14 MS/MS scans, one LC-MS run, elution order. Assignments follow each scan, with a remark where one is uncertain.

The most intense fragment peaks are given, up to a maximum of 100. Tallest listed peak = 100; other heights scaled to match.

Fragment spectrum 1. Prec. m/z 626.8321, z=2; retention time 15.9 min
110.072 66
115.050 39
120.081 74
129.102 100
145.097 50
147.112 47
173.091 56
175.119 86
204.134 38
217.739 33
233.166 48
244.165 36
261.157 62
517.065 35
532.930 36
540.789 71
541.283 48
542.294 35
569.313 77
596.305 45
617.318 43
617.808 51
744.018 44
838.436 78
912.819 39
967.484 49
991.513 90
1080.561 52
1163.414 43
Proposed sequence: TAIEK[+114.0429]AGYTGK
Assignment confidence: high, 90%
Ions assigned:
ion	m/z
y1-H2O	129.102
a2	145.097
y1	147.112
b2	173.091
y2	204.134
y9^2+	540.789
y6	596.305
y7	838.436
y8	967.484
y9	1080.561

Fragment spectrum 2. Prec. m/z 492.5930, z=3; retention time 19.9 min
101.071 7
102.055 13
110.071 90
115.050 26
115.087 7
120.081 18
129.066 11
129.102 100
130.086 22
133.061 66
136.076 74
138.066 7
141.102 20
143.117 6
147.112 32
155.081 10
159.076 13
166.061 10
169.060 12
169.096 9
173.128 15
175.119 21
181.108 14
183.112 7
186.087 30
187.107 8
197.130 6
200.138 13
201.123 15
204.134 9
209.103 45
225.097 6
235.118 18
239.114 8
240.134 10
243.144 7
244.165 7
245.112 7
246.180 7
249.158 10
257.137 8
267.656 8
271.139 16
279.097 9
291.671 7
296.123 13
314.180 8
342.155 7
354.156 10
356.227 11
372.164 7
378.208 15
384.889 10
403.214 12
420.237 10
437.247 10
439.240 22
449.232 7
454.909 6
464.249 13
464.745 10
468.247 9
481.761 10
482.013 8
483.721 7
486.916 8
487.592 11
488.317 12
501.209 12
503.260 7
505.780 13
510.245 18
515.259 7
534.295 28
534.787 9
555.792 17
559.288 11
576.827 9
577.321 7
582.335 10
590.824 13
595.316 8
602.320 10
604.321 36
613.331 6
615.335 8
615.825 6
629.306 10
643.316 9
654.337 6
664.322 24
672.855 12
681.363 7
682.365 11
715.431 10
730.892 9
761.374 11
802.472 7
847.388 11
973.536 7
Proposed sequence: HAYEKPVK[+114.0429]IYN
Assignment confidence: high, 85%
Ions assigned:
ion	m/z
E immonium	102.055
H immonium	110.071
y1-H2O	115.050
y1	133.061
Y immonium	136.076
a2	181.108
b2	209.103
y2-NH3	279.097
y2	296.123
b3-H2O	354.156
b3	372.164
parent-NH3^3+	486.916
b4	501.209
b8^2+	534.295
b9^2+	590.824
b5	629.306

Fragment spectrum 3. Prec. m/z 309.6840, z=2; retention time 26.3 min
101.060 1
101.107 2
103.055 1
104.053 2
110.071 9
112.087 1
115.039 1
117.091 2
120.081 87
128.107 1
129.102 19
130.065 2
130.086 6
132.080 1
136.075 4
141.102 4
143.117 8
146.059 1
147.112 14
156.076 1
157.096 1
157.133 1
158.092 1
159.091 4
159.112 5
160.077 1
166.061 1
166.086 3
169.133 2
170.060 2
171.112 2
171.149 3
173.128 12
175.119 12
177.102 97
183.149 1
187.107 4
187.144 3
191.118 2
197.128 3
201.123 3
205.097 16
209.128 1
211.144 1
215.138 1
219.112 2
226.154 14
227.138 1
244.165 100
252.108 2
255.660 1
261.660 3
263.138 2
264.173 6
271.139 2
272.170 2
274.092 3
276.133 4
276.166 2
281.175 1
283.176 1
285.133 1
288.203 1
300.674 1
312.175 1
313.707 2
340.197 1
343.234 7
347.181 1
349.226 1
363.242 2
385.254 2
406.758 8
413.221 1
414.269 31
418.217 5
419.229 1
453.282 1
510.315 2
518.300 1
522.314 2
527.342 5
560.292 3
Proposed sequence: no reliable match

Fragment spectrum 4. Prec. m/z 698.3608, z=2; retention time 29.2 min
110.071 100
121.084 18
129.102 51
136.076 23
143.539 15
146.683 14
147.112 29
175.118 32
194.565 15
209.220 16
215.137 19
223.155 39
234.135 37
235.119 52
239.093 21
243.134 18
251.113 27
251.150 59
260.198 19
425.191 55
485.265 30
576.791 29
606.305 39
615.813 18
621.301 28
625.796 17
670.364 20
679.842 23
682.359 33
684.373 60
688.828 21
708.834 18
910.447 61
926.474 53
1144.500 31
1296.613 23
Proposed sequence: unassigned

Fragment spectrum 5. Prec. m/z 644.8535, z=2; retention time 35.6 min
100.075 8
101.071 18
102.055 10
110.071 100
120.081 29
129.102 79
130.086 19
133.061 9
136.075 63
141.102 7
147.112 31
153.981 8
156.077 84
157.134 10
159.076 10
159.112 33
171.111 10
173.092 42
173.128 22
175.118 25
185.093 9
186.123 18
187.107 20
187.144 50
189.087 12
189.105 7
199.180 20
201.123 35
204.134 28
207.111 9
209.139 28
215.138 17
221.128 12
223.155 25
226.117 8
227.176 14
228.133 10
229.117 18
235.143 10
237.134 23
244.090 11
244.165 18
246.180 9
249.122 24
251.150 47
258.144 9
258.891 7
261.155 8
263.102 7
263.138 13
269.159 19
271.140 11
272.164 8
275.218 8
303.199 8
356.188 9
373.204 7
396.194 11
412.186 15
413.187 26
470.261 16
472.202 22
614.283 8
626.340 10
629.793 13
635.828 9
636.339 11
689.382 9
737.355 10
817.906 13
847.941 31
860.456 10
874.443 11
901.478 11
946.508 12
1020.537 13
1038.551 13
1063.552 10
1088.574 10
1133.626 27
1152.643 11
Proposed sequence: unknown

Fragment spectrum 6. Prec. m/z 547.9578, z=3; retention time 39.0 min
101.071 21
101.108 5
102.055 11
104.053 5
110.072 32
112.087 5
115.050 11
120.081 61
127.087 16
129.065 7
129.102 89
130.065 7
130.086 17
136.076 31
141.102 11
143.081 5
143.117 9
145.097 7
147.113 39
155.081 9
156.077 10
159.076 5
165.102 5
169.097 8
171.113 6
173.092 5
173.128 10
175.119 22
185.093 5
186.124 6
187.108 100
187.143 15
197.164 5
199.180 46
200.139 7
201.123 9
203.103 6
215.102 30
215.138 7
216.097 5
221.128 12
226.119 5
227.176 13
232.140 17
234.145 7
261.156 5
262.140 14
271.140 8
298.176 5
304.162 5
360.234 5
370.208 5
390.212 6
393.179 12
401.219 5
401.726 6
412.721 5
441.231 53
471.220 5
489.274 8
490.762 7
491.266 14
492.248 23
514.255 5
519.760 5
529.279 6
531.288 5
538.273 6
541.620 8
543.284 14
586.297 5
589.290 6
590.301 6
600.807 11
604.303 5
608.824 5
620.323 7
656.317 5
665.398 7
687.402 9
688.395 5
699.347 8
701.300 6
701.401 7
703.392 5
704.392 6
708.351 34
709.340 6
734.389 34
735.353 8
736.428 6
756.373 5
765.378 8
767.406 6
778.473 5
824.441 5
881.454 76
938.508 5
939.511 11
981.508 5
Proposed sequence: LLSQDPFHEVK[+114.0429]SK
Assignment confidence: moderate, 70%
Ions assigned:
ion	m/z
Q immonium	101.071
K immonium	101.108
E immonium	102.055
H immonium	110.072
F immonium	120.081
y1-H2O	129.102
y1-NH3	130.086
y1	147.113
a2	199.180
b2	227.176
y2	234.145
y6-NH3^2+	412.721
y8^2+	543.284
y9^2+	600.807
y10-NH3^2+	656.317
y11-H2O^2+	699.347
y5	704.392
y11^2+	708.351
y12-NH3^2+	756.373

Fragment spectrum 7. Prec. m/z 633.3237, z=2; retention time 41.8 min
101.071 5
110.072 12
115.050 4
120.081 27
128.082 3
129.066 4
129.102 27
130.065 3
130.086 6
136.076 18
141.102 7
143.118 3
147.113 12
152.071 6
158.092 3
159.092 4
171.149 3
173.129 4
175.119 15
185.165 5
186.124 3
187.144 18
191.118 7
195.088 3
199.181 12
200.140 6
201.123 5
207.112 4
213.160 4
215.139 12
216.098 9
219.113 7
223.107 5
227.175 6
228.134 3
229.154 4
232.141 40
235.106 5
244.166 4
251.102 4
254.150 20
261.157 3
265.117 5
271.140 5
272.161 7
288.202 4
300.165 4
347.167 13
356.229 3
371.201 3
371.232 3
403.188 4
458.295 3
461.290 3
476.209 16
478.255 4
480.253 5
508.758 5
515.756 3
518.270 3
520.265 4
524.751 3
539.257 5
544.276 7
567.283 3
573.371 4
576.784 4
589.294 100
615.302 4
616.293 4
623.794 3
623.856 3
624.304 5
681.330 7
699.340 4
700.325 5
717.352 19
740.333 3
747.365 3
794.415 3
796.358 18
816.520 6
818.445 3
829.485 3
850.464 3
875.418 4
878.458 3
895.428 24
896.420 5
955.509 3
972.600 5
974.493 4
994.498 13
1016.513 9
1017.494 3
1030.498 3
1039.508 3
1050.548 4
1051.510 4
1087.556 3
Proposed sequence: GTIVVDNSSAFR
Assignment confidence: high, 85%
Ions assigned:
ion	m/z
F immonium	120.081
y1-NH3	158.092
y1	175.119
a3	244.166
b3-H2O	254.150
b3	272.161
b4	371.232
y4	480.253
y5	567.283
y6	681.330
y7	796.358
y8	895.428
y9	994.498

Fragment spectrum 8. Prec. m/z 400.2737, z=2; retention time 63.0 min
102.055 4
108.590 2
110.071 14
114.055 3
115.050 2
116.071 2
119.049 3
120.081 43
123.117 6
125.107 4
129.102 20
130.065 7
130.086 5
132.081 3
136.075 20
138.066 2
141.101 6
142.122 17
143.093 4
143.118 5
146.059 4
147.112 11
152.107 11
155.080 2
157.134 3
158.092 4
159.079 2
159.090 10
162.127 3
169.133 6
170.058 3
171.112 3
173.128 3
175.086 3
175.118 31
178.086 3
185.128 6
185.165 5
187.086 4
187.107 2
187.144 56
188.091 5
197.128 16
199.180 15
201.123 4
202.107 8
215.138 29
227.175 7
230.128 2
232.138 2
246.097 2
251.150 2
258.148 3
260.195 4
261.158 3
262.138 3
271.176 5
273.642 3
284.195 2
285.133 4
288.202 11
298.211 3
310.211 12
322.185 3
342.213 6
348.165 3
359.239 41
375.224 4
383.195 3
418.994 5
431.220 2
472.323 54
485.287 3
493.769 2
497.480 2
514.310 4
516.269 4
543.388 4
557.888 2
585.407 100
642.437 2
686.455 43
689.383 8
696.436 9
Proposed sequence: LTLIALR
Assignment confidence: high, 95%
Ions assigned:
ion	m/z
IA-CO internal	157.134
y1-NH3	158.092
y1	175.118
IA internal	185.128
a2	187.144
b2-H2O	197.128
LI-CO internal	199.180
b2	215.138
LI internal	227.175
y2-NH3	271.176
y2	288.202
LIA internal	298.211
b3-H2O	310.211
y3-NH3	342.213
y3	359.239
y4	472.323
y5	585.407
y6	686.455

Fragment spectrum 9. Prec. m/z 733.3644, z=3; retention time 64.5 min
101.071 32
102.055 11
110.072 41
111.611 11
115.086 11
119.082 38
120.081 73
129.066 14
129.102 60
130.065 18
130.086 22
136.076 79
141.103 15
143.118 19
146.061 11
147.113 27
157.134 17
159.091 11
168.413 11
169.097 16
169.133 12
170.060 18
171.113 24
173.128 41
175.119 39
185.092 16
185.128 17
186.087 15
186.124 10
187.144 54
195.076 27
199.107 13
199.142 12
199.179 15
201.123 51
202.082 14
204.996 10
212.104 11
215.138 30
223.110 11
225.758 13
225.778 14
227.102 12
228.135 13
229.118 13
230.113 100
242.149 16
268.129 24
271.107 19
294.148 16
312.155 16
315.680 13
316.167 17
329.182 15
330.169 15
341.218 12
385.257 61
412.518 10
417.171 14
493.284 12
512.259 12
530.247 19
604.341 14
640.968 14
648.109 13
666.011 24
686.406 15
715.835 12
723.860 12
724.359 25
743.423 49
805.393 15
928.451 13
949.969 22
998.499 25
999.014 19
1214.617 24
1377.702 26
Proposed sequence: TQVTVEYYNDK[+114.0429]GAMVPIR
Assignment confidence: high, 90%
Ions assigned:
ion	m/z
Q immonium	101.071
E immonium	102.055
Y immonium	136.076
y1	175.119
b2-H2O	212.104
b2	230.113
b3-NH3	312.155
b3	329.182
y3	385.257
y8^2+	493.284
y6	686.406
y7	743.423
y11	1377.702

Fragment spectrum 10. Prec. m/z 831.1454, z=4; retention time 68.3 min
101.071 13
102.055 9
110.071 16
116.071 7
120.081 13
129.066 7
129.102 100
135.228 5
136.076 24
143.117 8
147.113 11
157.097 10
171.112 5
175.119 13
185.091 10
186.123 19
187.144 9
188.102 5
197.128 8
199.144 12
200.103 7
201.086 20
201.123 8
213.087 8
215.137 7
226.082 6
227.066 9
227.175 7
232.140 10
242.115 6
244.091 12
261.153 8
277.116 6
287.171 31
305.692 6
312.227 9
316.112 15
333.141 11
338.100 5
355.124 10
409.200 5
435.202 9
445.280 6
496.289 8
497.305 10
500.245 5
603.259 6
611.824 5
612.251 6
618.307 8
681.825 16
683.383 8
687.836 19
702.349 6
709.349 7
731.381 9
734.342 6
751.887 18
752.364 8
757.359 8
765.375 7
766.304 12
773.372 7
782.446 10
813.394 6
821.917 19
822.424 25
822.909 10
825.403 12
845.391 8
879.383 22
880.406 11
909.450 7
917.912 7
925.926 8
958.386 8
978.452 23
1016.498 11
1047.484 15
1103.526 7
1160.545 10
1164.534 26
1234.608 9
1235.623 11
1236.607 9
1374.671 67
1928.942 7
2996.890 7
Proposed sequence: no reliable match

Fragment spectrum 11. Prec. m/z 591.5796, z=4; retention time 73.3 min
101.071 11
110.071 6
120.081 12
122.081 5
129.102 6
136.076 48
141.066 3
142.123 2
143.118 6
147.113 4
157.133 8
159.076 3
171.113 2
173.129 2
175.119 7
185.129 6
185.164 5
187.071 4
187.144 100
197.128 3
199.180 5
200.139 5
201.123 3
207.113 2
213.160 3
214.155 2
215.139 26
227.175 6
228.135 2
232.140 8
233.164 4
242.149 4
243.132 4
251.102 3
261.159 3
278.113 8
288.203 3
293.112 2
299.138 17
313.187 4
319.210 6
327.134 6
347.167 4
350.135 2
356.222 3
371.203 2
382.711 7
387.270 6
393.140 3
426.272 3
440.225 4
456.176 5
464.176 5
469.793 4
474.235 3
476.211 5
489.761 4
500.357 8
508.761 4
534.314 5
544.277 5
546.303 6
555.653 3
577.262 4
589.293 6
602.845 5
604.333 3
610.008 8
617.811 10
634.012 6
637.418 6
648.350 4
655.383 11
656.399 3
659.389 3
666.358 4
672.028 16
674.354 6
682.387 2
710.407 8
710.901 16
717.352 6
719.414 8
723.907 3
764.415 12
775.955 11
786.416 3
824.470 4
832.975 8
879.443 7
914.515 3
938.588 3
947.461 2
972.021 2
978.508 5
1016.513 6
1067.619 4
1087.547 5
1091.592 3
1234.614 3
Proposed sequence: unknown

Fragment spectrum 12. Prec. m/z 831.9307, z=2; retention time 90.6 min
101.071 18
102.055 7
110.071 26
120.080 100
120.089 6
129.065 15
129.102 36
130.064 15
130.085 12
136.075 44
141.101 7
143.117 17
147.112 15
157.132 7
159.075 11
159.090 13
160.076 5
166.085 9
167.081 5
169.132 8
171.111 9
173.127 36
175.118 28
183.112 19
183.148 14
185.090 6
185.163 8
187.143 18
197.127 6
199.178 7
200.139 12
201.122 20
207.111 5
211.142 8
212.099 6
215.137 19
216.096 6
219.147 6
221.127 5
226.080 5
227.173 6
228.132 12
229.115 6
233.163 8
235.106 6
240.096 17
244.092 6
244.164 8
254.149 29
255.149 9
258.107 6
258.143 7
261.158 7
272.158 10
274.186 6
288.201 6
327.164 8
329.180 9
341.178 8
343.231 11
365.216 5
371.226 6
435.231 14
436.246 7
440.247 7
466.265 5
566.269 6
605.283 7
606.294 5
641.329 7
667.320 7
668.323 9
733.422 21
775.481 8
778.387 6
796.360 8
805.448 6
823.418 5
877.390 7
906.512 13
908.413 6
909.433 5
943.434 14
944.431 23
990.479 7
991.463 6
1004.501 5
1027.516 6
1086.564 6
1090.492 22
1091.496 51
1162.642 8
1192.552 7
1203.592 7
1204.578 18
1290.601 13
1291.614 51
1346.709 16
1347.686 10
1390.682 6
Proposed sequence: TTNPDDIMLNFIIR
Assignment confidence: low, 55%
Ions assigned:
ion	m/z
F immonium	120.080
y1	175.118
b2-H2O	185.090
y2	288.201
y6	775.481
parent-NH3^2+	823.418
y7	906.512
y11	1346.709
Looks chimeric with: ISAVSIFFETMPYR, charge 2, m/z 830.92; its peaks: b2 201.122, b3 272.158, b4 371.226, y3 435.231, y4 566.269, y5 667.320, y6 796.360, y7 943.434, y8 1090.492

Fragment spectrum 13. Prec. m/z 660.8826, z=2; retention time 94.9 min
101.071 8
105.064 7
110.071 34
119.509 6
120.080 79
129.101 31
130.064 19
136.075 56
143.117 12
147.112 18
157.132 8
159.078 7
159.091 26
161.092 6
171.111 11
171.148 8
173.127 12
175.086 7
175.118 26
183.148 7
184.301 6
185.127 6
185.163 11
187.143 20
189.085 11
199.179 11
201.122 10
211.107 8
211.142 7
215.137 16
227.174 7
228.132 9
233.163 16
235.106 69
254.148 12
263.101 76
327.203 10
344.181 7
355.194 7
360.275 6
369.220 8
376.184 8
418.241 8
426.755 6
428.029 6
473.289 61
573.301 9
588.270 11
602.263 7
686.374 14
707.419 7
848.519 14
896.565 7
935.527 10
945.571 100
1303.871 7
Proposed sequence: DFIPSGIAFLLK
Assignment confidence: moderate, 65%
Ions assigned:
ion	m/z
F immonium	120.080
y1-H2O	129.101
GI-CO internal	143.117
y1	147.112
IA-CO internal	157.132
GI internal	171.111
IP-CO internal	183.148
IA internal	185.127
LL-CO internal	199.179
IP internal	211.142
LL internal	227.174
a2	235.106
b2	263.101
IPSG internal	355.194
b3	376.184
y9^2+	473.289
PSGIAF internal	573.301
y8	848.519
y9	945.571

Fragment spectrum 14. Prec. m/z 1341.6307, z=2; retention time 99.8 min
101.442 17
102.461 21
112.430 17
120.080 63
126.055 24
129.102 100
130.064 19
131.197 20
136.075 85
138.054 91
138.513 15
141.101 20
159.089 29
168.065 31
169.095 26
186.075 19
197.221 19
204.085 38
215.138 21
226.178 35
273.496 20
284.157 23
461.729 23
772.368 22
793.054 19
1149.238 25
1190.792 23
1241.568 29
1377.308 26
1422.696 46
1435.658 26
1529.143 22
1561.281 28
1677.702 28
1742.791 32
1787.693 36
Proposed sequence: no confident match

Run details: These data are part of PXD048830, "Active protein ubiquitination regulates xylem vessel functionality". Organism: Arabidopsis thaliana. Arabidopsis seedlings carrying inducible VND7-VP16-GR, vector control, and seiv6 or seiv9 suppressor mutants were treated with dexamethasone or DMSO for 6 h. Ubiquitinated peptides were enriched and profiled to see how VND7 induction changes ubiquitination and how seiv mutations disturb it. Urea lysis, filter-aided trypsin digestion, K-ε-GG immunoaffinity enrichment of ubiquitinated peptides, label-free; EASY-nLC 1200 C18 115 min gradient, Q Exactive Plus, data-dependent TOP15. Experimental condition: material: seedling; treatment: dexamethasone (DEX); dose: 10 uM; time: 6 h; medium: Murashige and Skoog medium; extract: ubiquitin remnant (K-ε-GG) peptide immunoprecipitation. Protein cleavage by trypsin. Instrument and fragmentation method: Q Exactive Plus, HCD.